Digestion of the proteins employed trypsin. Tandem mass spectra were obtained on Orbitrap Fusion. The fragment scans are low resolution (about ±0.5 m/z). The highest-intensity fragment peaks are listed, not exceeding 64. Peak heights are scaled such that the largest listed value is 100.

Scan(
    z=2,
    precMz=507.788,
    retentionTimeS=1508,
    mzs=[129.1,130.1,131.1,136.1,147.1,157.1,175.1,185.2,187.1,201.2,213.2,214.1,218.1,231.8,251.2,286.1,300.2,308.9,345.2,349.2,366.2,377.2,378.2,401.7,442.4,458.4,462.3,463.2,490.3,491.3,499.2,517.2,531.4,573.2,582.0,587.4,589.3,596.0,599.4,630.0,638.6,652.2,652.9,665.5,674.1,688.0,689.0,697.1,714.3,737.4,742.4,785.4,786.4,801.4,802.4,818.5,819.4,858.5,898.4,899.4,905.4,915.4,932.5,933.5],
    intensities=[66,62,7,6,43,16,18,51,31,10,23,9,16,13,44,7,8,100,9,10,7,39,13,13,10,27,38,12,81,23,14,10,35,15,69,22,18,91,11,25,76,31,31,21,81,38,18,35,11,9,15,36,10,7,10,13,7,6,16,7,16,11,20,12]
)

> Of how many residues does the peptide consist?
The peptide is 9 residues long.

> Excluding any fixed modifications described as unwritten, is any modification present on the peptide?
No modifications to list.

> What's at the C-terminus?
R = arginine.

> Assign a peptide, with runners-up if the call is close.
RGLDDLLGR, 0.99

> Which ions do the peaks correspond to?
129.1 a1, 157.1 y1-H2O, 175.1 y1, 345.2 y3, 442.4 b4, 458.4 y4, 573.2 y5, 801.4 y7, 858.5 y8